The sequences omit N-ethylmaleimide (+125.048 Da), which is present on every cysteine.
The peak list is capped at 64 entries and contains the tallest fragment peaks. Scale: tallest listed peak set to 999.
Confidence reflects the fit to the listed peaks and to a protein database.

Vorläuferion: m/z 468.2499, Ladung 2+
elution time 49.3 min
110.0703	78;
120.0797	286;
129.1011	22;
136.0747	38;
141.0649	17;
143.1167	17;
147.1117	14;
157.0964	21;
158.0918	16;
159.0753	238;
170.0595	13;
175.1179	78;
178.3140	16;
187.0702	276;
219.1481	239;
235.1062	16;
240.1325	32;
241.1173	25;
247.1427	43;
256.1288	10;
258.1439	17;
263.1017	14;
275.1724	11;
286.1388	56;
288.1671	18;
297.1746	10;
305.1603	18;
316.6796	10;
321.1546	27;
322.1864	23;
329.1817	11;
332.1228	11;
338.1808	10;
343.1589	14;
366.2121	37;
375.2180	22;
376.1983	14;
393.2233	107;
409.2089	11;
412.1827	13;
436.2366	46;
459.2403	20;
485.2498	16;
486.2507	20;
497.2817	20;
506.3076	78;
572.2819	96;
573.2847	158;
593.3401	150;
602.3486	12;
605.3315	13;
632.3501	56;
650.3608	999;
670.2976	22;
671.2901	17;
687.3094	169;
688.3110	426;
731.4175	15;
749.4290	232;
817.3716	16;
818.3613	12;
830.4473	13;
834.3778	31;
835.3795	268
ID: DAVGSIAFR (prob. 99%)
PTMs: none
Calculated mass: 934.4872 Da
Precursor mass error: -2.1 ppm
Matched intensity: 59%
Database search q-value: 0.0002
Neutral mass: 934.485 Da
Residues whose order the peaks leave open: D1-A2
Fragment assignments:
| m/z | ion |
|---|---|
| 175.1179 | y1 +R |
| 322.1864 | y2 +F |
| 393.2233 | y3 +A |
| 506.3076 | y4 +I |
| 593.3401 | y5 +S |
| 297.1746 | y5++ |
| 650.3608 | y6 +G |
| 749.4290 | y7 +V |
| 375.2180 | y7++ |
| 187.0702 | b2 +DA |
| 286.1388 | b3 +V |
| 343.1589 | b4 +G |
| 158.0918 | y1-NH3 |
| 305.1603 | y2-NH3 |
| 376.1983 | y3-NH3 |
| 288.1671 | y5-H2O++ |
| 632.3501 | y6-H2O |
| 316.6796 | y6-H2O++ |
| 731.4175 | y7-H2O |
| 366.2121 | y7-H2O++ |
| 412.1827 | b5-H2O |
| 159.0753 | a2 |
| 258.1439 | a3 |
| 459.2403 | p-H2O++ |
| 129.1011 | int(VG-CO) |
| 157.0964 | int(VG) |
| 329.1817 | int(GSIA) |
| 120.0797 | imm F |
Probable co-eluting peptide: VFDSFYR, charge 2, m/z 467.23; its peaks: b2 247.1427, y2 338.1808, y3 485.2498, y4 572.2819, y5 687.3094, y6 834.3778

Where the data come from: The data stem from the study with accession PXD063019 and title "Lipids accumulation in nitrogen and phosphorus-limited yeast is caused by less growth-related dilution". The study covers Yarrowia lipolytica and Rhodotorula toruloides. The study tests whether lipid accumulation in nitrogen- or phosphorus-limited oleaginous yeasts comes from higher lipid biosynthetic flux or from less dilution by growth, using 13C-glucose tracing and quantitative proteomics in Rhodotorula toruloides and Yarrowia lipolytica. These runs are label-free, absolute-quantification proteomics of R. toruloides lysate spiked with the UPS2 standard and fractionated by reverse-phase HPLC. Sample conditions: strain: IFO0880; material: cells; method: label-free data-dependent acquisition, Orbitrap Fusion Lumos. The digest was prepared with trypsin. Fragmentation by HCD.